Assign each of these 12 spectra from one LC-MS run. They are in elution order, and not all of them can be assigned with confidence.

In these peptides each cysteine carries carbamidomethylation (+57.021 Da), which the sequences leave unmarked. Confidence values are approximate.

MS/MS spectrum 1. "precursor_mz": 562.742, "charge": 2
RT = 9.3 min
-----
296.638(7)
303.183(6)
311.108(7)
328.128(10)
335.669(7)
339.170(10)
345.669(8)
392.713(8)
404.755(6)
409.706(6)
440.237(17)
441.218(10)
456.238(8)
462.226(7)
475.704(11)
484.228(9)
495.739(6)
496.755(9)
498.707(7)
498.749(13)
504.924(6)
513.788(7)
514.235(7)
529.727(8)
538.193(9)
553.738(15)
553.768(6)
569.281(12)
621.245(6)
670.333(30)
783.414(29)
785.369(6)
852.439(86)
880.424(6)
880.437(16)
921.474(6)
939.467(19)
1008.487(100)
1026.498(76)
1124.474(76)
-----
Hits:
* SSS[+79.9663]LTEHQR: likely, 80%
* S[+79.9663]SSLTEHQR: long shot, 10%
* SS[+79.9663]SLTEHQR: long shot, 5%
Protein's organism: Homo sapiens
Fragment assignments, assuming the first:
y(2)	303.183
y(3)	440.237
y(4)	569.281
y(5)	670.333
y(5)^2	335.669
y(6)	783.414
y(7)^2	475.704
y(7)-H3PO4	852.439
y(8)-H3PO4	939.467
b(5)-H2O	538.193
precursor-H2O^2	553.738
precursor	1124.474

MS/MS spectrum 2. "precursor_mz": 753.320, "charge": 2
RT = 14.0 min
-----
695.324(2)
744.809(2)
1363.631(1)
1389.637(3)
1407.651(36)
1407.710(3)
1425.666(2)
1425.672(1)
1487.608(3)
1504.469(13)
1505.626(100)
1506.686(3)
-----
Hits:
* NTS[+79.9663]RQESFEAEK: long shot, 25%
* NTSRQES[+79.9663]FEAEK: long shot, 20%
* NT[+79.9663]SRQESFEAEK: long shot, 15%
* something unlisted: toss-up, 40%
Fragment assignments, assuming the first:
precursor-NH3^2	744.809
precursor	1505.626

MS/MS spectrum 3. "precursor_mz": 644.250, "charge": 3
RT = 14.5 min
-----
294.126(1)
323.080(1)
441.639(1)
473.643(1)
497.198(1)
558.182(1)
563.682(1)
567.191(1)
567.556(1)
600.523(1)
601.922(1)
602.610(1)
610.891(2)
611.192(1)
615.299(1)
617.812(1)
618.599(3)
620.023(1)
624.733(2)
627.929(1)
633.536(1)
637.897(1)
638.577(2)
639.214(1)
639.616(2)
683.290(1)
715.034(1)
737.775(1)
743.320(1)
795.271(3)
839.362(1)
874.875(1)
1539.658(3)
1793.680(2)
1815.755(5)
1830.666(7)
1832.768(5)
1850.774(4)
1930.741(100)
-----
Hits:
* HSS[+79.9663]PTEERDEPAY[+79.9663]PR: long shot, 35%
* HS[+79.9663]SPTEERDEPAY[+79.9663]PR: long shot, 20%
* something unlisted: toss-up, 45%
Fragment assignments, assuming the first:
y(5)	683.290
y(12)	1539.658
y(14)	1793.680
b(10)^2	624.733
precursor-NH3^3	638.577
precursor	1930.741

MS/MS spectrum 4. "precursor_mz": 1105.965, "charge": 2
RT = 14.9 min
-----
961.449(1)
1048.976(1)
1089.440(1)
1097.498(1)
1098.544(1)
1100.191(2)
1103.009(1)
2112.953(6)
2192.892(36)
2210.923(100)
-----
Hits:
* QRGS[+79.9663]ETGSETHESDLAPSDK: long shot, 20%
* QRGSETGS[+79.9663]ETHESDLAPSDK: long shot, 15%
* QRGSETGSET[+79.9663]HESDLAPSDK: long shot, 10%
* QRGSET[+79.9663]GSETHESDLAPSDK: long shot, 10%
* something unlisted: toss-up, 45%
Fragment assignments, assuming the first:
y(9)	961.449
precursor	2210.923

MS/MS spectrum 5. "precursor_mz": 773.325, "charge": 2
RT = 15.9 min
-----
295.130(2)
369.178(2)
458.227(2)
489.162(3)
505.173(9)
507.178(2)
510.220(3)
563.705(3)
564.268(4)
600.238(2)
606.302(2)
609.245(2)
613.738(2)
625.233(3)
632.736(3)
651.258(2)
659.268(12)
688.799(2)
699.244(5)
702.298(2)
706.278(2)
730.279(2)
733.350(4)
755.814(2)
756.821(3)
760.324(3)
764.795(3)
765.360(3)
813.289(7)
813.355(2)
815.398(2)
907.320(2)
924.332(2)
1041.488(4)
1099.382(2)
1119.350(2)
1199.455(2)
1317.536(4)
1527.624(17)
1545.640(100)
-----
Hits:
* VETQFQNGHY[+79.9663]DK: very likely, 90%
Formula: C64H93N18O25P | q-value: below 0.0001 | Protein's organism: Homo sapiens
Fragment assignments:
y(3)	505.173
y(5)	699.244
y(6)	813.289
y(10)	1317.536
y(10)^2	659.268
b(4)	458.227
b(6)	733.350
b(9)	1041.488
y(7)-NH3	924.332
y(9)-NH3	1199.455
y(9)-NH3^2	600.238
precursor-NH3^2	764.795
precursor	1545.640

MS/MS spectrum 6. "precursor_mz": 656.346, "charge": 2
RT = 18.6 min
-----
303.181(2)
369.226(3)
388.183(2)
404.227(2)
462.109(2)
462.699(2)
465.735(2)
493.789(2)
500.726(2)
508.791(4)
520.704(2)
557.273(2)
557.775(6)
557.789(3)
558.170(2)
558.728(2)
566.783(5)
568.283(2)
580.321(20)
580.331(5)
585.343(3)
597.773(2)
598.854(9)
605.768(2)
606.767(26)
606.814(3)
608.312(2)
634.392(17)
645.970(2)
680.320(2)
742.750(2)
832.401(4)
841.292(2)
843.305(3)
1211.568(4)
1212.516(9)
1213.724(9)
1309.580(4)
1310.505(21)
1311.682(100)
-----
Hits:
* RAAPTT[+79.9663]PPPPVK: likely, 70%
* RAAPT[+79.9663]TPPPPVK: long shot, 20%
Protein's organism: Homo sapiens
Fragment assignments, assuming the first:
y(6)	634.392
b(7)^2	388.183
y(10)-H3PO4^2	493.789
b(6)-H3PO4	580.321
precursor	1311.682

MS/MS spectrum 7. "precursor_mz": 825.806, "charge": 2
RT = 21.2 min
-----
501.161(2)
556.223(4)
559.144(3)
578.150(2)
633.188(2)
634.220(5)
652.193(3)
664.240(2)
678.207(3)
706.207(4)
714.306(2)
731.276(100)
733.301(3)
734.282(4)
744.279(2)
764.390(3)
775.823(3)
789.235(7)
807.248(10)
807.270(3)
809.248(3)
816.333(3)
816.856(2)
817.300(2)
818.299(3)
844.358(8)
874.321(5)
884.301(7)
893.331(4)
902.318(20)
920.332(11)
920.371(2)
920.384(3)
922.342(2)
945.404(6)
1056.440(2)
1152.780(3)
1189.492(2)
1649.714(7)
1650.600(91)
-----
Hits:
* CGEDDETIPSEY[+79.9663]R: very likely, 85%
* something unlisted: long shot, 15%
Formula: C63H96N17O31PS | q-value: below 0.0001 | Protein's organism: Homo sapiens
Fragment assignments:
y(4)	634.220
y(5)	731.276
y(6)	844.358
y(7)	945.404
y(9)	1189.492
b(6)	706.207
b(7)	807.248
b(8)	920.332
y(8)-H2O	1056.440
b(5)-H2O	559.144
b(7)-H2O	789.235
b(8)-H2O	902.318
a(6)	678.207
precursor-NH3^2	817.300
precursor	1650.600

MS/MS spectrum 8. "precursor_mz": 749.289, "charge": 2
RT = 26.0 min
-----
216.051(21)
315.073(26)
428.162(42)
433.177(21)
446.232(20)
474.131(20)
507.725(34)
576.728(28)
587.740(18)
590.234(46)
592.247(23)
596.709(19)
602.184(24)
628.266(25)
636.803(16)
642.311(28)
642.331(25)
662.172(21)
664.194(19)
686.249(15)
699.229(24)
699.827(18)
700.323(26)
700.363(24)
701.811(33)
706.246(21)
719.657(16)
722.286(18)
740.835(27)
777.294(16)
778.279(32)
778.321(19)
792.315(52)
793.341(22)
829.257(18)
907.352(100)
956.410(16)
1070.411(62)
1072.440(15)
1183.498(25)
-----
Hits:
* Y[+79.9663]ALYDATY[+79.9663]ETK: very likely, 95%
Formula: C62H90N12O27P2
Fragment assignments:
y(6)	792.315
y(7)	907.352
y(8)	1070.411
y(9)	1183.498
y(9)^2	592.247
b(2)	315.073
b(3)	428.162
b(5)	706.246
b(6)	777.294
int TY[+79.9663]E	474.131

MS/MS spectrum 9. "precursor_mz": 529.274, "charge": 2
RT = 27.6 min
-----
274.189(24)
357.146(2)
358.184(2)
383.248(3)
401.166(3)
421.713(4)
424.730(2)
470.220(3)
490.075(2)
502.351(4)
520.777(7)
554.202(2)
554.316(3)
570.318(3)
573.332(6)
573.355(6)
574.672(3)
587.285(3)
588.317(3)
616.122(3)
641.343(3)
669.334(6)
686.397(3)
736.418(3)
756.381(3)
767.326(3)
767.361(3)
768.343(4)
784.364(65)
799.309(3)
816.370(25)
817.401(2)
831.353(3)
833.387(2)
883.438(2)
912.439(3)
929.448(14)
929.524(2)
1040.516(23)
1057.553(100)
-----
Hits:
* KLY[+79.9663]ALDVR: near certain, 99%
Formula: C45H77N12O15P | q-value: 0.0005 | Protein's organism: Homo sapiens
Fragment assignments:
y(2)	274.189
y(5)	573.332
y(6)	816.370
y(7)	929.448
b(5)	669.334
b(6)	784.364
b(7)	883.438
y(7)-NH3	912.439
b(6)-NH3	767.326
a(5)	641.343

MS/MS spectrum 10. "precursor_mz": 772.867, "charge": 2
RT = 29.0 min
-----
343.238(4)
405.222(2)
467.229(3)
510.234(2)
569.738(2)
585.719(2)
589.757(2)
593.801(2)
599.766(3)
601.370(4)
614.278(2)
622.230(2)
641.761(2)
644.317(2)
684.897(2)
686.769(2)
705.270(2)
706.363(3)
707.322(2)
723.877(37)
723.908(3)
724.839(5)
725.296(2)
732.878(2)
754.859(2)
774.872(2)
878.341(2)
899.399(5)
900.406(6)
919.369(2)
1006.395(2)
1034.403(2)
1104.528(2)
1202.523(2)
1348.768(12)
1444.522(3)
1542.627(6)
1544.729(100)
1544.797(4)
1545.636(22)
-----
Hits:
* FIGSPRT[+79.9663]PVS[+79.9663]PVK: likely, 65%
* FIGS[+79.9663]PRTPVS[+79.9663]PVK: long shot, 25%
Protein's organism: Homo sapiens
Fragment assignments, assuming the first:
y(3)	343.238
y(4)	510.234
y(6)	706.363
y(10)^2	614.278
b(4)	405.222
b(10)	1202.523
y(11)-H3PO4^2	593.801
b(10)-H3PO4	1104.528
b(11)-NH3^2	641.761
precursor-H3PO4^2	723.877

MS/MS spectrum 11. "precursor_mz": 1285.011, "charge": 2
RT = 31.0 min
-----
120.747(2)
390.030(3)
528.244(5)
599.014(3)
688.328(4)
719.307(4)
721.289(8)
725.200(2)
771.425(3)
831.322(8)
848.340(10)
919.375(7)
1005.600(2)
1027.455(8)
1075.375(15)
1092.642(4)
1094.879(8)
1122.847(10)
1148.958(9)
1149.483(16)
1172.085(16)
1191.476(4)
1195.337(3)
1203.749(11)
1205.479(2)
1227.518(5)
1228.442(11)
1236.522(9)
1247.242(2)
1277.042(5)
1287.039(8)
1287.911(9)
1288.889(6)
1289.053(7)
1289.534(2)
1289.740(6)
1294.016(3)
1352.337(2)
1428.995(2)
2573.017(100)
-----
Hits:
* TATCHSSSSPPIDAAS[+79.9663]AEPY[+79.9663]GFR: toss-up, 55%
* something unlisted: toss-up, 45%
Fragment assignments:
y(6)	848.340
y(10)	1228.442
b(9)	919.375
y(6)-NH3	831.322
b(22)-H3PO4^2	1148.958

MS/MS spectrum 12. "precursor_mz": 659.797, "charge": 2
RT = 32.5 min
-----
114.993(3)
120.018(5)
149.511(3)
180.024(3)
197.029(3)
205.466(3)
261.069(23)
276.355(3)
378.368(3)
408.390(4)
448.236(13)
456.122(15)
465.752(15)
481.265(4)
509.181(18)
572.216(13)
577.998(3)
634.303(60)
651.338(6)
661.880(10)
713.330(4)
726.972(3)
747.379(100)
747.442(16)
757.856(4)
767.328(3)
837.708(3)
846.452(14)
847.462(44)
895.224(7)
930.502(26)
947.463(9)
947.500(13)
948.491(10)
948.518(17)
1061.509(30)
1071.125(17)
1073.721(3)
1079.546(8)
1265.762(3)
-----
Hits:
* Y[+79.9663]QTVIADICR: near certain, 98%
Formula: C53H88N15O20PS | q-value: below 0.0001 | Protein's organism: Homo sapiens
Fragment assignments:
y(3)	448.236
y(5)	634.303
y(6)	747.379
y(7)	846.452
y(8)	947.500
b(4)	572.216
b(3)-NH3	456.122

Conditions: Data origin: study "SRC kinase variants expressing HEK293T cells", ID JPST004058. Sample source (organism): Homo sapiens. Sample conditions: strain: HEK293T; material: cell lysate; extract: TiO2 phosphopeptide enrichment. Digest: trypsin.